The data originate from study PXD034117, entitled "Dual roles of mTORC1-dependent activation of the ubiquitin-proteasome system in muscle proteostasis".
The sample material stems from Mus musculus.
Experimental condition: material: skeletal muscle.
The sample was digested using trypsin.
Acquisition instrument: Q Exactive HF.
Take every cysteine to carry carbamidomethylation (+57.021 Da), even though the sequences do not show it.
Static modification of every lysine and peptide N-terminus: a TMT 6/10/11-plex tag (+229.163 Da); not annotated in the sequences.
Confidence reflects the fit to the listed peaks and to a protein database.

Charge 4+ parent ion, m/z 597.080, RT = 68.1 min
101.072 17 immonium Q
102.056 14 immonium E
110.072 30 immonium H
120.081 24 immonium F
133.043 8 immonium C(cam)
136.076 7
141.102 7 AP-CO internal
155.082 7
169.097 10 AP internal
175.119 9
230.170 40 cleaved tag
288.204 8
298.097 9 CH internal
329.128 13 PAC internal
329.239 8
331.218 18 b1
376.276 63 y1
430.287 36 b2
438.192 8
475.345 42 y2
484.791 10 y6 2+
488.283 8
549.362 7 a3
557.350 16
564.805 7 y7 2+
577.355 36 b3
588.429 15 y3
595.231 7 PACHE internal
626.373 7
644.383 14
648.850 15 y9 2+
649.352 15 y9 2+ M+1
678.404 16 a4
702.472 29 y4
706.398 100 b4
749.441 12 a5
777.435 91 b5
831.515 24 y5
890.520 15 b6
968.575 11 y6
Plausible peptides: {"TVFEALQAPACHENLVK": "99%"}
Formula: C101[13C]8H175N25[15N]2O30S
Matched intensity: 89%
Cleavages seen: 14 of 16
Source protein: AP-2 complex subunit alpha-2 (Ap2a2, P17427)
Species: Mus musculus
Neutral mass: 2384.291 Da